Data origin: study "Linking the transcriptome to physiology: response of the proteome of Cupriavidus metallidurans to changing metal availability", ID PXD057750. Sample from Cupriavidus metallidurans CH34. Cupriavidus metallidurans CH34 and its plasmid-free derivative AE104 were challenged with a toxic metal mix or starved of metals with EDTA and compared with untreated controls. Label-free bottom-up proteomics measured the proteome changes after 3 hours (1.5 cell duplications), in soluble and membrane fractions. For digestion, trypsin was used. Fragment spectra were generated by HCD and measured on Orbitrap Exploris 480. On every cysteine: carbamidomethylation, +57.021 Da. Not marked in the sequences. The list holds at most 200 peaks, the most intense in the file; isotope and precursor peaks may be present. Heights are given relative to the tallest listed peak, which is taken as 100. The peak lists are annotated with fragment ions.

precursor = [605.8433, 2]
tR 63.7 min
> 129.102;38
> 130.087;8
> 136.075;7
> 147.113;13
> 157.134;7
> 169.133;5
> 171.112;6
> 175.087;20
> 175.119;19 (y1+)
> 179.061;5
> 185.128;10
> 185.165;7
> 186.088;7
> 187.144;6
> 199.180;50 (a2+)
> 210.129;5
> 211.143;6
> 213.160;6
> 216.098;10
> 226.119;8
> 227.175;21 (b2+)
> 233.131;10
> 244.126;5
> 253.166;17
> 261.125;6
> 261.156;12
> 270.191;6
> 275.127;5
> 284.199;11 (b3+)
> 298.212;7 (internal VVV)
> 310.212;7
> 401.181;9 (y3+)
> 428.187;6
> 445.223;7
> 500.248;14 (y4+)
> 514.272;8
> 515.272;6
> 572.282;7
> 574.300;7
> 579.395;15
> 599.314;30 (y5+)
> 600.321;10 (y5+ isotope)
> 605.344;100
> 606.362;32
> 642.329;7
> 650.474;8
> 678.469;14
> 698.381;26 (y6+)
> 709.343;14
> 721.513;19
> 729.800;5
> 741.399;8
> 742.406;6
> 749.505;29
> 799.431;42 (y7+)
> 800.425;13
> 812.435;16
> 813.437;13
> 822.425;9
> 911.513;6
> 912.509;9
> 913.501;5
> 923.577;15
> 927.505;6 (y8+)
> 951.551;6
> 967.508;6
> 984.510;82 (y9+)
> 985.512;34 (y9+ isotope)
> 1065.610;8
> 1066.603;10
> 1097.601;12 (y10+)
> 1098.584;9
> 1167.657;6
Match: ILGQTVVVEN(-nh3)R
Match confidence: 70%
Alternative assignments: another sequence or form - 30%
Neutral mass: 1209.672 Da